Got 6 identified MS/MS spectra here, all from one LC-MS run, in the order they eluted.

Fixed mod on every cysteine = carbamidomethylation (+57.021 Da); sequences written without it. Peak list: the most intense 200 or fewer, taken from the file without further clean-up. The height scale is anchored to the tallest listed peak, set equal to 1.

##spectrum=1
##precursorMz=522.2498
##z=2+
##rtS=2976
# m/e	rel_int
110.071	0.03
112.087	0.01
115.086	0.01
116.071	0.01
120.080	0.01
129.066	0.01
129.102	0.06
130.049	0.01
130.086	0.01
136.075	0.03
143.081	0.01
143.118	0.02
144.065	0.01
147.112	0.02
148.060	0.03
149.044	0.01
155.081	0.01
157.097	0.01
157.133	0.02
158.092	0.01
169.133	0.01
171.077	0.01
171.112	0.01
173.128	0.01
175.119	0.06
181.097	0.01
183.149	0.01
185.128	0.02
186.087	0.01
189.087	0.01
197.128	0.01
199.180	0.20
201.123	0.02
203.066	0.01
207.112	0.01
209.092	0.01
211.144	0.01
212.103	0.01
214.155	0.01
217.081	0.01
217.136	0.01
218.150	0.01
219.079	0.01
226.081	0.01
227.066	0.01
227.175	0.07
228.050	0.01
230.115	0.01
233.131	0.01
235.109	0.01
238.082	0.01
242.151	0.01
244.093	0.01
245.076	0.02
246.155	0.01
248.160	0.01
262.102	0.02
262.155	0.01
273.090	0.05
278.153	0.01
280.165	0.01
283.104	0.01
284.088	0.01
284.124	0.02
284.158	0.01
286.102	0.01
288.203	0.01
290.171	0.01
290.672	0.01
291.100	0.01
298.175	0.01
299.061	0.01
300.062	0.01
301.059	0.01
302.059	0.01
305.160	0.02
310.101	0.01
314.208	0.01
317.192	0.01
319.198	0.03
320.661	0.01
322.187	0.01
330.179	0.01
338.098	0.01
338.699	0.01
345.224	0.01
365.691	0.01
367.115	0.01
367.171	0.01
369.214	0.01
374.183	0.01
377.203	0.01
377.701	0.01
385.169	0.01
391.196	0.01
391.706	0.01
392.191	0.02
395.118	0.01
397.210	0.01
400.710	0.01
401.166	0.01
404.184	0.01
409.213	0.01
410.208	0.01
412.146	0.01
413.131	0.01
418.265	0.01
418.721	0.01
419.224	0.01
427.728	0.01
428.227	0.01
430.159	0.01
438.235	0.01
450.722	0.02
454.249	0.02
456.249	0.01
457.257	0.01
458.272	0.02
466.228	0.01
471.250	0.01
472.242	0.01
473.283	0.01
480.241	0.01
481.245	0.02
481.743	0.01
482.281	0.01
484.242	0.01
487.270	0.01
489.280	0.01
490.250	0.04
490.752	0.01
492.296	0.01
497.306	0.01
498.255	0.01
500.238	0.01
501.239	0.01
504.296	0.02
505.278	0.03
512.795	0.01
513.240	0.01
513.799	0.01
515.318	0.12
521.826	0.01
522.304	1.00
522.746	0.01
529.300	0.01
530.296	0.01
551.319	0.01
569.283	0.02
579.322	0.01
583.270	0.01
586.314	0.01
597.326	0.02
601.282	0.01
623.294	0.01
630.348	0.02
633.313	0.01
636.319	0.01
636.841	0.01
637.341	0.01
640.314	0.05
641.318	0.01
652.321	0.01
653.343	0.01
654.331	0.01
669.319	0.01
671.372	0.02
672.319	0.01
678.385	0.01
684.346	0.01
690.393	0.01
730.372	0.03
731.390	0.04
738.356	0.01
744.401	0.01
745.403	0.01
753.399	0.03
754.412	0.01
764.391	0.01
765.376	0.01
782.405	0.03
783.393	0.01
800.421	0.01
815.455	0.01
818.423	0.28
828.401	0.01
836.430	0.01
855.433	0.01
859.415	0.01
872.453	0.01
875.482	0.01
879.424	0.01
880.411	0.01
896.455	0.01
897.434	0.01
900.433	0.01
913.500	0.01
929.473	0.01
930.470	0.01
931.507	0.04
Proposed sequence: LPGETVGQNE, 90%
Chemical formula: C43H70N12O18; Mass error: -7.7 ppm; Matched intensity: 6%; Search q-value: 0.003; Measured neutral mass: 1042.485 Da
Peak identities: 130.049 [y1-H2O], 148.060 [y1], 183.149 [a2], 211.144 [b2], 244.093 [y2-H2O], 245.076 [y2-NH3], 262.102 [y2], 369.214 [a4], 397.210 [b4], 430.159 [y4-NH3], 480.241 [b5-H2O], 498.255 [b5], 513.240 [parent-H2O++], 579.322 [b6-H2O], 597.326 [b6], 754.412 [a8], 764.391 [b8-H2O], 765.376 [b8-NH3], 782.405 [b8], 879.424 [b9-NH3], 896.455 [b9]
Likely interfering peptide: LLSTDPVTAK, 2+, precursor 522.80. Ions: 147.112 [y1], 218.150 [y2], 227.175 [b2], 314.208 [b3], 319.198 [y3], 418.265 [y4], 515.318 [y5], 630.348 [y6], 731.390 [y7], 818.423 [y8], 931.507 [y9]

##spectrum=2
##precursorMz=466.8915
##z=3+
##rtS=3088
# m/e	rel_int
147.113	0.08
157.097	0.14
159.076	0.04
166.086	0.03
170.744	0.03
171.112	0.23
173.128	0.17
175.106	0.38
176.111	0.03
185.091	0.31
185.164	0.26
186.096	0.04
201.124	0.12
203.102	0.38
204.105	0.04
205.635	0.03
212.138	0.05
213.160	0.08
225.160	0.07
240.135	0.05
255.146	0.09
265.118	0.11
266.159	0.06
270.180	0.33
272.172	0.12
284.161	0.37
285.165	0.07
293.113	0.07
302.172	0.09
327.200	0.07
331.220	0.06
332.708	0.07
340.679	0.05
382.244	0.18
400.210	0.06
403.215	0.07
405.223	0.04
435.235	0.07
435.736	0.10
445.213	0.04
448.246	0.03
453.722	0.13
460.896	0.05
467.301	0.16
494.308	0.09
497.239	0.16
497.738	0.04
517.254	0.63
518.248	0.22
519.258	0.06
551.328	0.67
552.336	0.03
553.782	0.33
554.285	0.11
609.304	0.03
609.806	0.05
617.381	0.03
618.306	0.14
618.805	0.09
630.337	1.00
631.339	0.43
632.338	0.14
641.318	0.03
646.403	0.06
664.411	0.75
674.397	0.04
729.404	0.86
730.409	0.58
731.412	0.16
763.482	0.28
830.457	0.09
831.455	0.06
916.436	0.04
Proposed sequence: YELSPEAYDRR, 90%
Chemical formula: C61H91N17O21; Mass error: -3.5 ppm; Matched intensity: 12%; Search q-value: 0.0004; Measured neutral mass: 1397.653 Da
Peak identities: 265.118 [a2], 293.113 [b2], 331.220 [y2], 340.679 [y5++], 445.213 [y7-NH3++], 453.722 [y7++], 460.896 [parent-H2O+++], 497.239 [y8++], 497.738 [y8++ M+1], 553.782 [y9++], 554.285 [y9++ M+1], 609.304 [y4], 618.306 [y10++], 618.805 [y10++ M+1]
Likely interfering peptide: TTVINMPR, 2+, precursor 466.25. Ions: 203.102 [b2], 272.172 [y2], 302.172 [b3], 403.215 [y3], 517.254 [y4], 630.337 [y5], 729.404 [y6], 830.457 [y7]

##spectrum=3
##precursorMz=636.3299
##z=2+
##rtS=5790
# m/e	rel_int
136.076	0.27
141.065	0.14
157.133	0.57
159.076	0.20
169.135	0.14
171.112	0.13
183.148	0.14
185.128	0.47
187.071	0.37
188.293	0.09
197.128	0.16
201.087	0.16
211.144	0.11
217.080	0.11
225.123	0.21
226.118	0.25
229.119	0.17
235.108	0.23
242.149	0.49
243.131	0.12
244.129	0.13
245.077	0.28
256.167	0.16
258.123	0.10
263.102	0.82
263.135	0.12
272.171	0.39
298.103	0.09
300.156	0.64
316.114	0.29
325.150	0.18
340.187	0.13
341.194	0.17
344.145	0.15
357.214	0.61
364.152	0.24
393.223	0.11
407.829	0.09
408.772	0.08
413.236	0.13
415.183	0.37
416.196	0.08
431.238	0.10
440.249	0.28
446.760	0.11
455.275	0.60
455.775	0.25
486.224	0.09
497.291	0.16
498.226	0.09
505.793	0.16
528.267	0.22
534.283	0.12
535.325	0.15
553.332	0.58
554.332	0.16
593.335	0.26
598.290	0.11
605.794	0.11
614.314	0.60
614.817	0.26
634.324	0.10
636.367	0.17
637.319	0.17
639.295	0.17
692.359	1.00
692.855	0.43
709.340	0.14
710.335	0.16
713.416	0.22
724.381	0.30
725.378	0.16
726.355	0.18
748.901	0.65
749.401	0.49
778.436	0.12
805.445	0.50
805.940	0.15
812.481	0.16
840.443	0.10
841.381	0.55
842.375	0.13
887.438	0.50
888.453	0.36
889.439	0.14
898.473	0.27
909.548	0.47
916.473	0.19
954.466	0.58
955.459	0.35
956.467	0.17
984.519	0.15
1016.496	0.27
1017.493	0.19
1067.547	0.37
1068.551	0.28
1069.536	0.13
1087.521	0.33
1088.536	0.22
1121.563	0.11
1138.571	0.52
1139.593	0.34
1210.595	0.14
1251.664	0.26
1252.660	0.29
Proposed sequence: ALAEYMTVFAR, 90%
Chemical formula: C58H90N14O16S; Mass error: +5.7 ppm; Matched intensity: 13%; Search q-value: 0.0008; Measured neutral mass: 1270.645 Da
Peak identities: 136.076 [immonium Y], 157.133 [a2], 185.128 [b2], 256.167 [b3], 393.223 [y3], 593.335 [y5], 724.381 [y6], 725.378 [y6 M+1], 887.438 [y7], 1016.496 [y8], 1017.493 [y8 M+1], 1087.521 [y9]
Likely interfering peptide: IQADEVIAILDQEQHGK, 3+, precursor 636.33. Ions: 242.149 [b2], 341.194 [y3], 598.290 [y5], 726.355 [y6], 840.443 [b8], 841.381 [y7], 954.466 [y8], 1067.547 [y9], 1251.664 [y11]

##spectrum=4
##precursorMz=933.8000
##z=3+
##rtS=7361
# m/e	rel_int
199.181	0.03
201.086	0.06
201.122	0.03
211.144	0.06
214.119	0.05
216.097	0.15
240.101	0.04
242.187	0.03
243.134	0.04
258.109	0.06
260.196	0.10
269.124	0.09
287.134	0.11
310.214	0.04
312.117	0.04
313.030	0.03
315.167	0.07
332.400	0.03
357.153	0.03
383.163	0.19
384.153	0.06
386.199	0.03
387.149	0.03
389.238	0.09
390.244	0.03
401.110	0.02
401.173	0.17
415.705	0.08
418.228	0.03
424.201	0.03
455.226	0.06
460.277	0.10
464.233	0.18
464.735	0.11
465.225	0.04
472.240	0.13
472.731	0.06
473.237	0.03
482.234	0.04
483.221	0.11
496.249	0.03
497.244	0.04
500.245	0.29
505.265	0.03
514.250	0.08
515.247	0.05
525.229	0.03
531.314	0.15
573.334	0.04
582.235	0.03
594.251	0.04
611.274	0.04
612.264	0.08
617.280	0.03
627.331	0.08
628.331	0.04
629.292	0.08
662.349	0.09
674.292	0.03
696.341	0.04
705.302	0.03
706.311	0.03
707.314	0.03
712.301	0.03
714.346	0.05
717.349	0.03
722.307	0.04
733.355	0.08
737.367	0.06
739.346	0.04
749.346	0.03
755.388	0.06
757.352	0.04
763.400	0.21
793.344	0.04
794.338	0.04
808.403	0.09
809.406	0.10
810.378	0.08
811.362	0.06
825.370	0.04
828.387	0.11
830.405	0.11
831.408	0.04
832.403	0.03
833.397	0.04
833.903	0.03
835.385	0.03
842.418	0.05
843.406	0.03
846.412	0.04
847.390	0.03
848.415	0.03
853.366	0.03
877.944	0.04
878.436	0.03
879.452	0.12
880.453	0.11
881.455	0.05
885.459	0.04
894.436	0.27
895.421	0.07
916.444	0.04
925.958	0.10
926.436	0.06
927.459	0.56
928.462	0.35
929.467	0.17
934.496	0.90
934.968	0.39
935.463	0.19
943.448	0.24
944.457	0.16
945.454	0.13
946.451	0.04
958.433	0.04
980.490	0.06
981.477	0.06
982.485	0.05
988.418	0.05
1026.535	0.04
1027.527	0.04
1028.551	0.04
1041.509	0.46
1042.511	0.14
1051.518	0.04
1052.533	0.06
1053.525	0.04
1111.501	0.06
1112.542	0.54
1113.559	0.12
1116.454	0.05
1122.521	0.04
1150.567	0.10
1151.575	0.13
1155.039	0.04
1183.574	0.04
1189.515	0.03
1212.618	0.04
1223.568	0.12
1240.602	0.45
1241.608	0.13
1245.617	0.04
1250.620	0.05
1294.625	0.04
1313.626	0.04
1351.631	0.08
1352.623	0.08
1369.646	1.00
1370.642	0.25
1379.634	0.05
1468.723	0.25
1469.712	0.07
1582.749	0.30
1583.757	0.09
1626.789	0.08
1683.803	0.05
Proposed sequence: EAEALLQSM(ox)GLTTDSPIVPPPMSPSSK, 90%
Chemical formula: C120H199N29O43S2; Mass error: +2.3 ppm; Matched intensity: 17%; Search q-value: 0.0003; Protein: Cytoplasmic dynein 1 intermediate chain 2 (Dync1i2, A0A9J7G3H3); Species: Cricetulus griseus; Measured neutral mass: 2798.378 Da
Peak identities: 201.086 [b2], 312.117 [b3-H2O], 401.173 [b4], 415.705 [y8++], 418.228 [y4], 455.226 [y9-H2O++], 464.233 [y9++], 464.735 [y9++ M+1], 505.265 [y5], 514.250 [b5], 627.331 [b6], 628.331 [b6 M+1], 662.349 [y13++], 733.355 [y7], 737.367 [b7-H2O], 755.388 [b7], 830.405 [y8], 831.408 [y8 M+1], 842.418 [b8], 927.459 [y9], 928.462 [y9 M+1], 929.467 [y9 M+2], 982.485 [b10-CH4SO], 1026.535 [y10]

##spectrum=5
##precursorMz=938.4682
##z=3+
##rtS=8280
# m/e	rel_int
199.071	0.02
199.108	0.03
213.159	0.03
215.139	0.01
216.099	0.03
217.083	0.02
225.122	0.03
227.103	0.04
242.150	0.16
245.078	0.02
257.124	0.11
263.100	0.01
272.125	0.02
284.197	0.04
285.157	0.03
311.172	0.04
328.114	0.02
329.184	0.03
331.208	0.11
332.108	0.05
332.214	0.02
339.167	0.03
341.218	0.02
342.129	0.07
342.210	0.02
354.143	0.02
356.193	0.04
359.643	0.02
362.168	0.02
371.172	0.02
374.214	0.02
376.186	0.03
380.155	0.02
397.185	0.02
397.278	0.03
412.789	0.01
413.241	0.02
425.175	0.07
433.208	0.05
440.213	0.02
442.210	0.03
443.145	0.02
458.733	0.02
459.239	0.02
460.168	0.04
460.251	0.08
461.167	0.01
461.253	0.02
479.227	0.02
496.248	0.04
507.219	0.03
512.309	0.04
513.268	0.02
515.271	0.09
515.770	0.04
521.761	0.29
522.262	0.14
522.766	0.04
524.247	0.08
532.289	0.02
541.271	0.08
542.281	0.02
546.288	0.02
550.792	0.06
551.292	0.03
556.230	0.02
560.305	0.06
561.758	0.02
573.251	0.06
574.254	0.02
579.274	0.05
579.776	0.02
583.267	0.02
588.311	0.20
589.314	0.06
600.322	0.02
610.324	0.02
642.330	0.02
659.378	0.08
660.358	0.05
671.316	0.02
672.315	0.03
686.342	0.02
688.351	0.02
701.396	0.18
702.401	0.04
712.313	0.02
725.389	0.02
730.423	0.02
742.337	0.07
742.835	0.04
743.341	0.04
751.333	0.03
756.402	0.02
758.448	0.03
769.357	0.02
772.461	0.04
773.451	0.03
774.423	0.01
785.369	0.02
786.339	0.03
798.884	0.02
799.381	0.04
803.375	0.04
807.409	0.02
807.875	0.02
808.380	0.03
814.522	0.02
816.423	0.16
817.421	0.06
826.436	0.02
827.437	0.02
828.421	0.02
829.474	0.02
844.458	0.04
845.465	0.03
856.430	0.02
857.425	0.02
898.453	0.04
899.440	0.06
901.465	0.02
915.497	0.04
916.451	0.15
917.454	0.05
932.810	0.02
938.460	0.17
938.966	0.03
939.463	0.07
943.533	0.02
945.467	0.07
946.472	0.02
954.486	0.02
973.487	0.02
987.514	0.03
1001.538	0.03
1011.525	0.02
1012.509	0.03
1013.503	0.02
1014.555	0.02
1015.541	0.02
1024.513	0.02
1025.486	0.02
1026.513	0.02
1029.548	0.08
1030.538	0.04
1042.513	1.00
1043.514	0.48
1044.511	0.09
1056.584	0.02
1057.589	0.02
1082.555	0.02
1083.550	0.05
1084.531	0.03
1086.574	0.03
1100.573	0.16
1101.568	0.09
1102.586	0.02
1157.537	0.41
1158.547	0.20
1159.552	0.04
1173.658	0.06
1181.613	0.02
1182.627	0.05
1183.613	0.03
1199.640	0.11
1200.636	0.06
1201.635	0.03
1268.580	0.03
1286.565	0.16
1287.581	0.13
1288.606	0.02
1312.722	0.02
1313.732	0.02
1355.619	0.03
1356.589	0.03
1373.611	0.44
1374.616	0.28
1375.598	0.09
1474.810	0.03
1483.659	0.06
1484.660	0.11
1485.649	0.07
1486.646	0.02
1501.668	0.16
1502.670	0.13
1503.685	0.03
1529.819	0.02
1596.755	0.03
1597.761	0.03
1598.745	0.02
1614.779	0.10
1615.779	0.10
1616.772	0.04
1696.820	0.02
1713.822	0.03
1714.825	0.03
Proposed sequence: GQANAVFDILAVLQSEDPEDIQEGVR, 99%
Chemical formula: C121H193N33O44; Mass error: -1.8 ppm; Matched intensity: 76%; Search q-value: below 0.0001; Protein: NOC4 like (Noc4l, A0A8C2QD60); Species: Cricetulus griseus; Measured neutral mass: 2812.383 Da
Peak identities: 199.071 [internal SE-H2O], 199.108 [internal PE-CO], 213.159 [internal VL], 216.099 [internal QS], 217.083 [internal SE], 227.103 [internal PE], 242.150 [internal LQ], 245.078 [internal ED], 257.124 [b3], 263.100 [internal FD], 284.197 [internal LAV], 285.157 [internal NAV], 311.172 [internal LQS-H2O], 329.184 [internal LQS], 331.208 [y3], 332.108 [internal SED], 332.214 [y3 M+1], 341.218 [internal VLQ], 342.129 [internal EDP], 354.143 [b4-NH3], 356.193 [internal ANAV], 362.168 [internal VFD], 371.172 [b4], 376.186 [internal FDI], 397.278 [internal ILAV], 413.241 [internal DILA], 425.175 [b5-NH3], 433.208 [internal AVFD], 442.210 [b5], 460.168 [internal QSED], 460.251 [y4], 461.167 [internal QSED M+1], 461.253 [y4 M+1], 521.761 [y9++], 522.262 [y9++ M+1], 522.766 [y9++ M+2], 524.247 [b6-NH3], 541.271 [b6], 579.274 [y10++], 579.776 [y10++ M+1], 583.267 [internal PEDIQ], 588.311 [y5], 589.314 [y5 M+1], 671.316 [b7-NH3], 688.351 [b7], 701.396 [y6], 702.401 [y6 M+1], 712.313 [internal PEDIQE], 742.337 [y13-H2O++], 742.835 [y13-H2O++ M+1], 743.341 [y13-H2O++ M+2], 751.333 [y13++], 785.369 [b8-H2O], 786.339 [b8-NH3], 798.884 [y14-H2O++], 799.381 [y7-NH3], 803.375 [b8], 807.875 [y14++], 808.380 [y14++ M+1], 816.423 [y7], 817.421 [y7 M+1], 898.453 [b9-H2O], 899.440 [b9-NH3], 916.451 [b9], 917.454 [b9 M+1], 932.810 [parent-NH3+++], 945.467 [y8], 946.472 [y8 M+1], 1001.538 [a10], 1011.525 [b10-H2O], 1012.509 [b10-NH3], 1013.503 [b10-NH3 M+1], 1024.513 [y9-H2O], 1025.486 [y9-NH3], 1029.548 [b10], 1042.513 [y9], 1043.514 [y9 M+1], 1044.511 [y9 M+2], 1082.555 [b11-H2O], 1083.550 [b11-NH3], 1100.573 [b11], 1101.568 [b11 M+1], 1157.537 [y10], 1158.547 [y10 M+1], 1159.552 [y10 M+2], 1181.613 [b12-H2O], 1182.627 [b12-NH3], 1199.640 [b12], 1200.636 [b12 M+1], 1201.635 [b12 M+2], 1268.580 [y11-H2O], 1286.565 [y11], 1312.722 [b13], 1313.732 [b13 M+1], 1355.619 [y12-H2O], 1356.589 [y12-NH3], 1373.611 [y12], 1374.616 [y12 M+1], 1483.659 [y13-H2O], 1484.660 [y13-NH3], 1501.668 [y13], 1502.670 [y13 M+1], 1503.685 [y13 M+2], 1596.755 [y14-H2O], 1597.761 [y14-H2O M+1], 1614.779 [y14], 1615.779 [y14 M+1], 1616.772 [y14 M+2], 1696.820 [y15-NH3], 1713.822 [y15], 1714.825 [y15 M+1]

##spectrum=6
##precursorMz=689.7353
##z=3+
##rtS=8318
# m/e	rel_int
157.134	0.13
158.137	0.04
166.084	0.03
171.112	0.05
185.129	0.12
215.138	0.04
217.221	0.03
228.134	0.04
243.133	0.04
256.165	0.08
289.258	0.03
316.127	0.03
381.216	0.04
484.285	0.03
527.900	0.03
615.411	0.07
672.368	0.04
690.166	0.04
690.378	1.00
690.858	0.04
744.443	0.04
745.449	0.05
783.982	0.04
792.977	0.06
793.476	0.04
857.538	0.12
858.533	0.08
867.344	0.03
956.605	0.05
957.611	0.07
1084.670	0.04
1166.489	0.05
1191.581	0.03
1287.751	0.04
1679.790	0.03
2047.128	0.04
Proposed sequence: ALAVEPSLTTQVLELLLEK, 90%
Chemical formula: C94H163N21O30; Mass error: -1.6 ppm; Matched intensity: 31%; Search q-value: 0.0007; Measured neutral mass: 2066.184 Da
Peak identities: 157.134 [a2], 171.112 [internal AV], 185.129 [b2], 215.138 [internal LT], 228.134 [internal QV], 243.133 [internal LE], 256.165 [b3], 484.285 [b5], 615.411 [y5], 744.443 [y6], 857.538 [y7], 956.605 [y8], 1084.670 [y9]

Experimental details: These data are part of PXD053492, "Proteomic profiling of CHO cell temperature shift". Sample origin: Cricetulus griseus. Conditions of this sample: strain: CHO-K1 (monoclonal antibody producing); material: cells; medium: SFM-II; treatment: 37 °C (no shift). Protein cleavage by trypsin. MS instrument: Orbitrap Eclipse | fragmentation: HCD.